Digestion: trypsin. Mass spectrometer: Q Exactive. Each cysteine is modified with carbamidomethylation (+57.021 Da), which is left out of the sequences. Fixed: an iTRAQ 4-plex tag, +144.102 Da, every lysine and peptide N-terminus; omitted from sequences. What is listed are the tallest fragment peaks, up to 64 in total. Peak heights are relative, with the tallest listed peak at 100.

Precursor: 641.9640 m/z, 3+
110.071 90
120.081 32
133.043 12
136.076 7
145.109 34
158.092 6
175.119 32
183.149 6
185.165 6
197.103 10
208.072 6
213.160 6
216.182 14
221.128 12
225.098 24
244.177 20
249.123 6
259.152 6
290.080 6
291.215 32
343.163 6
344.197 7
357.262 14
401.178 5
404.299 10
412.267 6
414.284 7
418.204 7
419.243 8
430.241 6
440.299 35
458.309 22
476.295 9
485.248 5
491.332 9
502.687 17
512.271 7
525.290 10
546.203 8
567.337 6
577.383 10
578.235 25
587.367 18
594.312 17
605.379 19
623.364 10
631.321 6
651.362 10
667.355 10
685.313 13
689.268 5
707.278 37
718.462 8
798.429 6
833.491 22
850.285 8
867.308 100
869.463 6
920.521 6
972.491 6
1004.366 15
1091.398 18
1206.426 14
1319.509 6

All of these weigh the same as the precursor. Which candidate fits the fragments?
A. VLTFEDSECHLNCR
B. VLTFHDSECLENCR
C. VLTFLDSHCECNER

C. Matching the b and y ions to the spectrum gives 7 for A, 8 for B and 18 for C.

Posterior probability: 0.99
Explained peaks: 175.119: y(1) +R | 418.204: y(3) +NE | 578.235: y(4) +C | 707.278: y(5) +E | 867.308: y(6) +C | 1004.366: y(7) +H | 502.687: y(7)^2 | 1091.398: y(8) +S | 546.203: y(8)^2 | 1206.426: y(9) +D | 1319.509: y(10) +L | 244.177: b(1) +V | 357.262: b(2) +L | 458.309: b(3) +T | 605.379: b(4) +F | 718.462: b(5) +L | 833.491: b(6) +D | 920.521: b(7) +S | 158.092: y(1)-NH3 | 401.178: y(3)-NH3 | 689.268: y(5)-H2O | 850.285: y(6)-NH3 | 440.299: b(3)-H2O | 587.367: b(4)-H2O | 216.182: a(1) | 577.383: a(4) | 197.103: SH-CO internal | 221.128: TF-CO internal | 225.098: SH internal | 249.123: TF internal | 290.080: CE internal | 110.071: Imm-H | 120.081: Imm-F | 133.043: Imm-C(cam) | 145.109: intact tag